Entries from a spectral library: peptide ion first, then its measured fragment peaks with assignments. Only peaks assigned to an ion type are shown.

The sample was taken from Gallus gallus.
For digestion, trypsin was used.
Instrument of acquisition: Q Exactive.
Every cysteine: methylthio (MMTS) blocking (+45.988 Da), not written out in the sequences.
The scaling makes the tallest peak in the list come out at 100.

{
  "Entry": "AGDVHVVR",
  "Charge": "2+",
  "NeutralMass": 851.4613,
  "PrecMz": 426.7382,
  "ms2": [[110.071, 100, "imm(H)"], [175.119, 35, "y1"], [244.093, 22, "b3"], [255.661, 30, "y4++"], [274.187, 10, "y2"], [305.195, 10, "y5++"], [373.254, 25, "y3"], [391.219, 8, "y7++"], [510.316, 32, "y4"]]
}
Match confidence: 99%

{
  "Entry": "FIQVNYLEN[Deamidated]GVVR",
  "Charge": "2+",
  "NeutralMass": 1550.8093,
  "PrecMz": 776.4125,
  "ms2": [[101.071, 60, "imm(Q)"], [120.081, 84, "imm(F)"], [136.076, 73, "imm(Y)"], [157.109, 11, "y1-H2O"], [200.138, 35, "int. QV-CO"], [228.132, 23, "int. QV"], [261.160, 34, "b2"], [277.156, 12, "int. YL"], [389.216, 59, "b3"], [430.277, 84, "y4"], [545.305, 39, "y5"], [637.330, 27, "y11-H2O++"], [674.348, 44, "y6"], [787.432, 48, "y7"], [950.495, 42, "y8"], [1064.536, 100, "y9"], [1163.607, 71, "y10"], [1274.634, 19, "y11-NH3"], [1291.665, 33, "y11"]]
}
Match confidence: 99%

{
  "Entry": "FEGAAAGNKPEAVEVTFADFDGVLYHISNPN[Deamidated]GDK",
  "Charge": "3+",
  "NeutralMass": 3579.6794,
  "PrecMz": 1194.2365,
  "ms2": [[110.072, 22, "imm(H)"], [120.081, 55, "imm(F)"], [147.113, 19, "y1"], [249.124, 25, "a2"], [277.118, 16, "b2"], [298.140, 13, "int. PEA"], [301.129, 9, "int. YH"], [319.161, 51, "y3"], [334.141, 27, "b3"], [405.177, 11, "b4"], [414.212, 10, "int. LYH"], [434.189, 25, "y4"], [448.217, 9, "a5"], [476.215, 14, "b5"], [491.732, 22, "y9++"], [513.233, 17, "y5-H2O"], [526.250, 15, "int. PEAVE"], [531.242, 100, "y5"], [547.253, 13, "b6"], [573.262, 17, "y10++"], [625.319, 13, "int. PEAVEV"], [629.802, 8, "y11++"], [686.328, 21, "b14++"], [707.849, 30, "y13++"], [732.314, 45, "y7"], [735.862, 12, "b15++"], [777.383, 21, "b16-H2O++"], [786.387, 13, "b16++"], [838.899, 19, "y15++"], [845.396, 37, "y8"], [982.457, 50, "y9"], [1145.524, 38, "y10"], [1188.553, 26, "p-NH3+++"], [1242.595, 22, "b13"], [1258.603, 31, "y11"], [1359.134, 14, "y25-H2O++"], [1368.140, 47, "y25++"], [1371.636, 17, "b14"], [1414.686, 34, "y13"], [1425.177, 18, "b27++"], [1432.179, 12, "y26++"], [1470.699, 23, "b15"], [1525.707, 30, "b29++"], [1529.706, 19, "y14"], [1571.745, 15, "b16"], [1676.767, 20, "y15"], [1862.831, 16, "y17"]]
}
Match confidence: 99%